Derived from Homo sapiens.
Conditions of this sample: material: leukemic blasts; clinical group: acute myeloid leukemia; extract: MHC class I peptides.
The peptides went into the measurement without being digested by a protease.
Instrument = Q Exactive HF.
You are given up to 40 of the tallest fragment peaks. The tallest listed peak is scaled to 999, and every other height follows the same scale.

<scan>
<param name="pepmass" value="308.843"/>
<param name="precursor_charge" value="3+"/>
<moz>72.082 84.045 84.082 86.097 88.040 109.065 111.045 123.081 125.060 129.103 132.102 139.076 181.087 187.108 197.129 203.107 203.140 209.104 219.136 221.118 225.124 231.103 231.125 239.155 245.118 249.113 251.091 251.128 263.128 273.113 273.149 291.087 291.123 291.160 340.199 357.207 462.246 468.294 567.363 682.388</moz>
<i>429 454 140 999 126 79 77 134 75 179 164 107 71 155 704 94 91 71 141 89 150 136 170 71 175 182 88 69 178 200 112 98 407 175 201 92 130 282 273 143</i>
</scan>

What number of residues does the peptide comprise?
Length: 8 residues.

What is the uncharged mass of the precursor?
Neutral mass: 923.507 Da; formula: (m/z − 1.00728) × 3.

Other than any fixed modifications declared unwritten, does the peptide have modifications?
No modifications to list.

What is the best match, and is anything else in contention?
ELDVKHAL
Est. probability: 0.99

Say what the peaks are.
immonium L/I = 86.097, immonium E-H2O = 84.045, immonium V = 72.082, y(4)+ = 468.294, y(5)+ = 567.363, y(3)+ = 340.199, y(1)+ = 132.102, b(2)-H2O+ = 225.124, y(6)+ = 682.388, immonium K-NH3 = 84.082, immonium D = 88.040, y(2)+ = 203.140